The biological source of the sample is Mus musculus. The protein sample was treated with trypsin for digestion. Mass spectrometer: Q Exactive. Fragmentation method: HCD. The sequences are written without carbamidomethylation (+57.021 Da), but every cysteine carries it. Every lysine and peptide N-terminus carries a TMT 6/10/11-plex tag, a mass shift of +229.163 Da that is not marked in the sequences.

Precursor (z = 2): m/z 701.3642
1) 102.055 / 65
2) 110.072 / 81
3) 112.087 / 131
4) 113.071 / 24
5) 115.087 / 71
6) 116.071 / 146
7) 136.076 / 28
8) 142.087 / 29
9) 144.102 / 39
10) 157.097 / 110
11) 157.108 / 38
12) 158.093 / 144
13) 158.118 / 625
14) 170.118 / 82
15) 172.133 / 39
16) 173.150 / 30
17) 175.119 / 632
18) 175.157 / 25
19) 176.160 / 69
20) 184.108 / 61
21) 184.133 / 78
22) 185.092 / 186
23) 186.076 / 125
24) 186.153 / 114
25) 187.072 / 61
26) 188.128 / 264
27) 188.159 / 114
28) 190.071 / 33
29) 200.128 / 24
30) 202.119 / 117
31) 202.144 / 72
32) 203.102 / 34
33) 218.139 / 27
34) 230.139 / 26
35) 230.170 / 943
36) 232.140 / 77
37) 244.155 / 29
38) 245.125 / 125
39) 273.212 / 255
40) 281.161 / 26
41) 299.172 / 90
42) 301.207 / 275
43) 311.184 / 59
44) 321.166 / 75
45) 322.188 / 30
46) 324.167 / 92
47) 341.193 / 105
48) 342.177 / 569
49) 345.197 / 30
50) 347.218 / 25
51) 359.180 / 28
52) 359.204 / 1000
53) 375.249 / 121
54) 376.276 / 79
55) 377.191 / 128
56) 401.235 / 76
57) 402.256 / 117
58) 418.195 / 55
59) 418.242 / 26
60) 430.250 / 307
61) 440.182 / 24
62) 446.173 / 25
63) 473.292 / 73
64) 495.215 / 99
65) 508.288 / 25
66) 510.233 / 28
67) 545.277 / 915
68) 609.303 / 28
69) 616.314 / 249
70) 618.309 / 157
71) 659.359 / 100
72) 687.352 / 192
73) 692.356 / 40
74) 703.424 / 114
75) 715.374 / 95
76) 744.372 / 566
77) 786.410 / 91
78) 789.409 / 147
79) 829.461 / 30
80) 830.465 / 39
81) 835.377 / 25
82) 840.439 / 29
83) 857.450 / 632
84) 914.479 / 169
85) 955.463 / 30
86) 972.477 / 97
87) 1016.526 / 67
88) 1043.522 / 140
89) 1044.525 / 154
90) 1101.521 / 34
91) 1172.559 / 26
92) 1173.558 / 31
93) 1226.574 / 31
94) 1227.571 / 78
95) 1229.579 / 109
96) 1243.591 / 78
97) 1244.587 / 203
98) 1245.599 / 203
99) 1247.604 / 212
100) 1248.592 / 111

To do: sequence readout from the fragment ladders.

The 2+ precursor ion, m/z 701.3642, has neutral mass 1400.714 Da.

y series from the C-terminal end, starting value H2O + H+ (19.018):
y1 175.119: +156.101 = R
y3 359.204: +184.085 = a gap (could be P + S, in either order)
y? 715.374: +356.170 = an open gap
y? 786.410: +71.036 = A
y? 972.477: +186.067 = a gap (could be W, or A + D, or E + G, in either order)
y? 1101.521: +129.044 = E
Intact peptide (MH+) less the final y ion: 300.20 = A with the terminal +229.16

The b ions, taken from the N-terminus, build up from a proton (1.007):
b1 301.207: +300.200 = A with the terminal +229.16
b2 430.250: +129.043 = E
b3 545.277: +115.027 = possibly D
b4 616.314: +71.037 = A
b5 687.352: +71.038 = A
b6 744.372: +57.020 = G
b7 857.450: +113.078 = L/I
b8 914.479: +57.029 = G
b9 1043.522: +129.043 = E
From the final b ion to the full peptide (MH+, water subtracted): 340.19 = an open gap

Putting the steps together: AE(115.027 Da)AAGLGE(184.085 Da)R. This is not a full sequence. Mass does not tell L from I, so L stands for either.

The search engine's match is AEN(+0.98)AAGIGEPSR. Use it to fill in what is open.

115.027 = N(+0.98) (calculated 115.027)
184.085 = PS (calculated 184.085)
Its calculated mass is 1400.710 Da, and the precursor gives 1400.714.

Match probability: 99%
Marked peaks: 175.119 [y1 +R], 359.204 [y3 +PS], 715.374 [y7], 786.410 [y8 +A], 972.477 [y10 +N(+0.98)A], 1101.521 [y11 +E], 301.207 [b1 +A], 430.250 [b2 +E], 545.277 [b3 +N(+0.98)], 616.314 [b4 +A], 687.352 [b5 +A], 744.372 [b6 +G], 857.450 [b7 +I], 914.479 [b8 +G], 1043.522 [b9 +E], 157.108 [y1-18], 158.093 [y1-17], 245.125 [y2-17], 341.193 [y3-18], 342.177 [y3-17], 321.166 [y6-17^2+], 273.212 [a1], 402.256 [a2], 659.359 [a5], 829.461 [a7], 692.356 [precursor-18^2+], 157.097 [PS-28 internal], 185.092 [PS internal], 187.072 [N(+0.98)A internal], 299.172 [AGIG internal], 102.055 [E immonium], 112.087 [R-17 immonium], 230.170 [tag ion], 1044.525 [b9 13C]